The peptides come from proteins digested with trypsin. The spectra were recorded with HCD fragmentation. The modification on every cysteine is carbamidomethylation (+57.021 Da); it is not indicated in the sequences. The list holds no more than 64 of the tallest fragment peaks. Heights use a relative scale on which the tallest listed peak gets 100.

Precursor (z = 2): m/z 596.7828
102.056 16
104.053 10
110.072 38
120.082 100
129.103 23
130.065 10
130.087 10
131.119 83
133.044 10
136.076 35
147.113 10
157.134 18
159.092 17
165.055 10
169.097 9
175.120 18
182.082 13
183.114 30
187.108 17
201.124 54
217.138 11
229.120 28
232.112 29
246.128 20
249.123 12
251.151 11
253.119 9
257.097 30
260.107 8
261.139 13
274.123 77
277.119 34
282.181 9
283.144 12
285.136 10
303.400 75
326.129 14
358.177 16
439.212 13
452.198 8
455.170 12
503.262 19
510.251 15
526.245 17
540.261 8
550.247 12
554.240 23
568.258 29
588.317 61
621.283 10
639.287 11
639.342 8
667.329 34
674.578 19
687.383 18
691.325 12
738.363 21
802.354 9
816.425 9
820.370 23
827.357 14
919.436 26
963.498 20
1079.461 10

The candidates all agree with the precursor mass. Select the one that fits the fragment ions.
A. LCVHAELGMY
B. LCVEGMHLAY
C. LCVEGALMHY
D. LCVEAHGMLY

LCVEGMHLAY (B).

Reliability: very high
Fragment matches:
- 102.056: E immonium
- 104.053: M immonium
- 110.072: H immonium
- 133.044: C(cam) immonium
- 136.076: Y immonium
- 182.082: y1
- 246.128: a2
- 253.119: y2
- 274.123: b2
- 326.129: int(GMH)
- 439.212: int(GMHL)
- 455.170: int(EGMH)
- 503.262: y4
- 691.325: y6
- 802.354: y7-H2O
- 820.370: y7
- 827.357: b7
- 919.436: y8
- 1079.461: y9